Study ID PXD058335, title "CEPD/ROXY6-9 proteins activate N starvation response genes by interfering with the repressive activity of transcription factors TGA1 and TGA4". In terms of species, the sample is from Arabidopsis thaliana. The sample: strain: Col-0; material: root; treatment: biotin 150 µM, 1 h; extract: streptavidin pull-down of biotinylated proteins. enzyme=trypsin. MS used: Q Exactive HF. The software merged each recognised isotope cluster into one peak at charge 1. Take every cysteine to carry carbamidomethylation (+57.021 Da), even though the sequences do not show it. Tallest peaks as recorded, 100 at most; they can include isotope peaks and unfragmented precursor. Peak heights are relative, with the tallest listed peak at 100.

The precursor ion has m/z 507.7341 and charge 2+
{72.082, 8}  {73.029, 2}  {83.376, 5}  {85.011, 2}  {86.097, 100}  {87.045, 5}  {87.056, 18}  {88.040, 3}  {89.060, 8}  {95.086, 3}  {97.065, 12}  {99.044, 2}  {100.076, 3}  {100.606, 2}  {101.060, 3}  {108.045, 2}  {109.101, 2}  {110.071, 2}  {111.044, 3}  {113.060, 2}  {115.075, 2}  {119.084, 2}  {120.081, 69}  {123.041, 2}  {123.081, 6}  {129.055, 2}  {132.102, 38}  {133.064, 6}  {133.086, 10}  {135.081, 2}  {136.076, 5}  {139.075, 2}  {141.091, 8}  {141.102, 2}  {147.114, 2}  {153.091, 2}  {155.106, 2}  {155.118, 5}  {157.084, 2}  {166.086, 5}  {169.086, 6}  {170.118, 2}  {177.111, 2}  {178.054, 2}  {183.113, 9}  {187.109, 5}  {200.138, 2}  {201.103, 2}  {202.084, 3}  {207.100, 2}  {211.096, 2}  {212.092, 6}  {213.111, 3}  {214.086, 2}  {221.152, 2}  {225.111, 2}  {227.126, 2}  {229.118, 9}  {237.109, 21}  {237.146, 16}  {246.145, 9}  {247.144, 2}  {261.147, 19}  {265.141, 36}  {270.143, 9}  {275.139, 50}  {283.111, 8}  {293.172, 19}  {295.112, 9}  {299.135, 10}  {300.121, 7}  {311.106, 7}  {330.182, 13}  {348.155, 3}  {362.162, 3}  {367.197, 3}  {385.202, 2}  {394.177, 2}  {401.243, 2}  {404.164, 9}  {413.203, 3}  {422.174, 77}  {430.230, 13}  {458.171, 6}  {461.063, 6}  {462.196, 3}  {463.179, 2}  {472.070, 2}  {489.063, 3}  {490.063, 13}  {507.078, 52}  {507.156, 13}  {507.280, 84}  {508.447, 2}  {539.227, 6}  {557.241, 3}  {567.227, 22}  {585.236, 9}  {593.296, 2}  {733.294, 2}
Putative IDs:
1. [Formyl]-VFM[Oxidation]YPSNI [good, 85%]
Chemical formula: C47H67N9O14S | Theoretical neutral mass: 1013.4528 Da | Matched intensity: 50% | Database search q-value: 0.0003 | Observed mass: 1013.454 Da
Fragment matches: 132.102 y1; 246.145 y2; 430.230 y4; 593.296 y5; 275.139 b2; 422.174 b3; 585.236 b4; 229.118 y2-NH3; 413.203 y4-NH3; 404.164 b3-H2O; 567.227 b4-H2O; 100.076 a1; 247.144 a2; 394.177 a3; 557.241 a4; 202.084 internal-SN; 283.111 internal-M[Oxidation]Y-CO; 295.112 internal-FM[Oxidation]; 299.135 internal-PSN; 311.106 internal-M[Oxidation]Y; 348.155 internal-YPS; 458.171 internal-FM[Oxidation]Y; 462.196 internal-YPSN; 72.082 immonium V; 86.097 immonium L/I; 87.056 immonium N; 120.081 immonium F; 136.076 immonium Y